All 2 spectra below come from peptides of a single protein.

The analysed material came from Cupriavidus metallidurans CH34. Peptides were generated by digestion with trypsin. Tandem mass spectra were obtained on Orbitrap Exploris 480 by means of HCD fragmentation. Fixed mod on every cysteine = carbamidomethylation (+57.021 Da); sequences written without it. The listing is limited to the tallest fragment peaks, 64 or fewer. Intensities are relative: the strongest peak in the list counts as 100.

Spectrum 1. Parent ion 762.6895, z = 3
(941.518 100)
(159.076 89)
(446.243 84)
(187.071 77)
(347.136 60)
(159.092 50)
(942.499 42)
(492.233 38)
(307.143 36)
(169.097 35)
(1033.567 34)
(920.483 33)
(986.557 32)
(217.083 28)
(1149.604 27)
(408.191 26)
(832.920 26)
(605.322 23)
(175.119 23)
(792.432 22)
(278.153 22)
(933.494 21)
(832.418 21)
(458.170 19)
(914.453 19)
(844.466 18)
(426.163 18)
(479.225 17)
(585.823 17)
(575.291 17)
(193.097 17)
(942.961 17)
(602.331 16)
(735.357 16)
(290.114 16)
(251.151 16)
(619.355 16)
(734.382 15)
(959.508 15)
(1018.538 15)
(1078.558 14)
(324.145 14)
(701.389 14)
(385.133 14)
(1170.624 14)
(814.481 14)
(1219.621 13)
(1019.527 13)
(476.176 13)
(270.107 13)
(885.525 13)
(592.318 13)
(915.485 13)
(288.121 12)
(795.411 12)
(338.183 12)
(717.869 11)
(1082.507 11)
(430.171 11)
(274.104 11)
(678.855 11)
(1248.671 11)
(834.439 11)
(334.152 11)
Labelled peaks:
278.15 y2 +MK
446.24 y4 +PA
575.29 y5 +E
844.47 y8 +GLV
941.52 y9 +P
1078.56 y10 +H
1149.60 y11 +A
1248.67 y12 +V
717.87 y13²⁺ +W
832.42 y16²⁺ +DGG
187.07 b2 +DA
288.12 b3 +T
270.11 b3-H2O
385.13 b4-H2O
159.08 a2
274.10 internal TDG
159.09 imm(W)
832.92 y16²⁺ 13C
Top hit: DATDGYDGGWVAHPGLVEPAMK
Match probability: 99%
Alternatives: -

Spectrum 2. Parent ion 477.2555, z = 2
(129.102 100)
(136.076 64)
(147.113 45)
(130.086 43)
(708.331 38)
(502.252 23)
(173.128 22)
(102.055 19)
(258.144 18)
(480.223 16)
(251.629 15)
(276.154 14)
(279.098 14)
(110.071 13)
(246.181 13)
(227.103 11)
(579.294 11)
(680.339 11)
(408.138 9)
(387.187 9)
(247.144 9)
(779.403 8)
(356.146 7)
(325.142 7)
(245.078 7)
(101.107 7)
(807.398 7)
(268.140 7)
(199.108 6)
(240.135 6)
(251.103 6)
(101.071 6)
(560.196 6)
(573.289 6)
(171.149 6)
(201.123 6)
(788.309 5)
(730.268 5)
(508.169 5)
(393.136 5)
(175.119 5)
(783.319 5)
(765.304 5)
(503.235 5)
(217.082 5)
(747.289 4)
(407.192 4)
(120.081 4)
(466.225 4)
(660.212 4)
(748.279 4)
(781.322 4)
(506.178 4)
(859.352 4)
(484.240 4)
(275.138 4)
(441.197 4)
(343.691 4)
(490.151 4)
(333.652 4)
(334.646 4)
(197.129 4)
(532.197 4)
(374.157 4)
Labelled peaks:
147.11 y1 +K
246.18 y2 +V
343.69 y6²⁺
268.14 b2 +(-17.03)-QR
480.22 b4 +PD
579.29 b5 +V
708.33 b6 +E
807.40 b7 +V
129.10 y1-H2O
130.09 y1-NH3
680.34 a6
779.40 a7
441.20 internal PDVE
101.07 imm(Q)
101.11 imm(K)
102.06 imm(E)
Top hit: (-17.03)-QRPDVEVK
Match probability: 98%
Alternatives: -

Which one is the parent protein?
Malate synthase (aceB, Q1LNK3).

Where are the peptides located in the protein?
DATDGYDGGWVAHPGLVEPAMK (354-375), QRPDVEVK (391-398).

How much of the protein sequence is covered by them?
Coverage 6% (30/527 residues).